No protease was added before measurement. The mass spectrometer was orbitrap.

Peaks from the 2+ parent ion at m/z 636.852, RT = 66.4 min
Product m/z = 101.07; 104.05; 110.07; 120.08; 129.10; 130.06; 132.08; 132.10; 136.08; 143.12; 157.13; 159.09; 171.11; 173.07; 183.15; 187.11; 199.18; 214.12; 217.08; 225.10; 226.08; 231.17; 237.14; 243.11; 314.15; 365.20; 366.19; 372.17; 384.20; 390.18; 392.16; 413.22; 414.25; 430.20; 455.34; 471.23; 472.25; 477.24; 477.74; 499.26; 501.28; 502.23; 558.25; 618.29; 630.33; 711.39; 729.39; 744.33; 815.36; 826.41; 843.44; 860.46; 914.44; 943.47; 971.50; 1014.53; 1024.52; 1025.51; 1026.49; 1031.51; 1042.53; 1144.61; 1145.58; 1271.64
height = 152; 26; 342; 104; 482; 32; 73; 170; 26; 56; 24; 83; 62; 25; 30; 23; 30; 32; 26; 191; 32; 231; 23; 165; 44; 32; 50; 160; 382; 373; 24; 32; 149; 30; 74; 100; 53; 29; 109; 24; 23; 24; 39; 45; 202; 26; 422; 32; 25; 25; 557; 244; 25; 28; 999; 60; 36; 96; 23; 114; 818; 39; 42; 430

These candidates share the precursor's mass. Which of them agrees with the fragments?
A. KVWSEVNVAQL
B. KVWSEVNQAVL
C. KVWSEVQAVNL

Candidate B.

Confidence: 0.99
Peak annotations: 101.07 = immonium Q | 132.10 = y_1 | 143.12 = internal-AV-CO | 159.09 = immonium W | 171.11 = internal-AV | 214.12 = internal-VN | 217.08 = internal-SE | 231.17 = y_2 | 243.11 = internal-NQ | 314.15 = internal-NQA | 365.20 = b_6^2 | 413.22 = b_7-H2O^2 | 414.25 = b_3 | 430.20 = internal-SEVN | 477.24 = b_8-H2O^2 | 477.74 = b_8-NH3^2 | 501.28 = b_4 | 502.23 = internal-VWSE | 630.33 = b_5 | 711.39 = b_6-H2O | 729.39 = b_6 | 826.41 = b_7-NH3 | 843.44 = b_7 | 971.50 = b_8 | 1014.53 = a_9 | 1024.52 = b_9-H2O | 1025.51 = b_9-NH3 | 1042.53 = b_9 | 1144.61 = y_10